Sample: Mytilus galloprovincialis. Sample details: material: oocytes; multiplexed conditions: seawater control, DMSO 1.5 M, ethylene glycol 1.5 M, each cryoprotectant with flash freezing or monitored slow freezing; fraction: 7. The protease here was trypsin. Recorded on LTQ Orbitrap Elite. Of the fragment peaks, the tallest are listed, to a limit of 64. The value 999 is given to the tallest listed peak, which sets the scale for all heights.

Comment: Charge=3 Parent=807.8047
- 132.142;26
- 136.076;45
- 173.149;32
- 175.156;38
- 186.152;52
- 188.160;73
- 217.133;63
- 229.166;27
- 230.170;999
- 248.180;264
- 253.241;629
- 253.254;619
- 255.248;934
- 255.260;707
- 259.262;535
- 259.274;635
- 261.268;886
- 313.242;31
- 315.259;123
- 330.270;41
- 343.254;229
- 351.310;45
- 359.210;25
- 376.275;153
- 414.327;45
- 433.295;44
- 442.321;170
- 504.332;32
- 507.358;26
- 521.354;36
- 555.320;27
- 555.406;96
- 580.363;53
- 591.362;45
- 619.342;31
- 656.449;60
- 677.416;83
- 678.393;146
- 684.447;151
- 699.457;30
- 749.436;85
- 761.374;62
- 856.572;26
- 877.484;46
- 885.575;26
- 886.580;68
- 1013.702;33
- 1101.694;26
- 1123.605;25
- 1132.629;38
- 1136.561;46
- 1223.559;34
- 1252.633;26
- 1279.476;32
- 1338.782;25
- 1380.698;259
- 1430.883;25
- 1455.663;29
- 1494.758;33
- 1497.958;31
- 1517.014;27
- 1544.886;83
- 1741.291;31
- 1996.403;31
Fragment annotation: 230.170 (intact tag) | 315.259 (a1) | 343.254 (b1) | 376.275 (y1) | 414.327 (a2) | 442.321 (b2) | 504.332 (y2) | 521.354 (b5²⁺) | 555.406 (b3) | 591.362 (y3) | 656.449 (a4) | 678.393 (y4) | 684.447 (b4) | 749.436 (y5) | 877.484 (y6) | 1136.561 (y9) | 1380.698 (y11) | 1544.886 (b10)
Proposed peptide: (tmt)-LVLEK(tmt)PFGSDQASSQK(tmt)
Probability correct: 0.99
Molecular formula: C100[13C]12H184N23[15N]3O32 | Precursor error: +1.6 ppm | Backbone bonds with an ion: 12 of 15 | Measured neutral mass: 2420.392 Da | Order not shown by the fragments: P6-F7, G8-D10